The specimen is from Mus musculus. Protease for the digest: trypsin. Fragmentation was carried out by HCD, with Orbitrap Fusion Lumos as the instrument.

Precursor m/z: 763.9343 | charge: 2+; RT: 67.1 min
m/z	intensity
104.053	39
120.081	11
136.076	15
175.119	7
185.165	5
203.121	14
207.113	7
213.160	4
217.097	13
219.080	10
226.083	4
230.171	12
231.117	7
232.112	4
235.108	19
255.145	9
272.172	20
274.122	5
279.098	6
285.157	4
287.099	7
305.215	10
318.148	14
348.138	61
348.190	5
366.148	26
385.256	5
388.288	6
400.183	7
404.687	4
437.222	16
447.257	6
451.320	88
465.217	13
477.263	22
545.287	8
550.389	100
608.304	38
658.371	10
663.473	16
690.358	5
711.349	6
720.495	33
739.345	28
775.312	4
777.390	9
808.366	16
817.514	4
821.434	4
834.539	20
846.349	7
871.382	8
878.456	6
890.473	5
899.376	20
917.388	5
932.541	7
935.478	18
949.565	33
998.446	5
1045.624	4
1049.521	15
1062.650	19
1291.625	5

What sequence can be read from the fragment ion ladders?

The precursor ion (m/z 763.9343, charge 2+) has a neutral mass of 1525.854 Da.

y-ion ladder, read starting at the C-terminus, from H2O plus a proton (19.018):
y1 451.320: +432.302 = K(+304.21)
y2 550.389: +99.069 = V
y3 663.473: +113.084 = L/I
y4 720.495: +57.022 = G
y5 834.539: +114.044 = N
y6 949.565: +115.026 = D
y7 1062.650: +113.085 = L/I
Gap from the last y ion to MH+: 464.21 = an unresolved gap

b ions: N-terminus first, starting mass one proton (1.007):
b2 235.108: +234.101 = a gap consistent with A + Y, or F + S, or H + P
b3 366.148: +131.040 = M
b4 465.217: +99.069 = V

These singly charged ions give only part of the sequence: [234.101]MVLDNGLVK(+304.21). L stands for leucine or isoleucine, which have the same mass.

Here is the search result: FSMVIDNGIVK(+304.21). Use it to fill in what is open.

Gap 234.101 -> FS (234.100)
Peptide mass: 1525.850 Da (calculated).

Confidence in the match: high
What each peak is:
* 104.053 = immonium M
* 120.081 = immonium F
* 185.165 = internal-VI-CO
* 203.121 = internal-MV-CO
* 207.113 = a2
* 213.160 = internal-VI
* 217.097 = b2-H2O
* 219.080 = internal-SM
* 231.117 = internal-MV
* 235.108 = b2
* 285.157 = internal-NGI
* 287.099 = internal-DNG
* 305.215 = cleaved tag
* 318.148 = internal-SMV
* 348.138 = b3-H2O
* 366.148 = b3
* 400.183 = internal-IDNG
* 437.222 = a4
* 451.320 = y1
* 465.217 = b4
* 550.389 = y2
* 663.473 = y3
* 720.495 = y4
* 817.514 = y5-NH3
* 834.539 = y5
* 932.541 = y6-NH3
* 949.565 = y6
* 1045.624 = y7-NH3
* 1062.650 = y7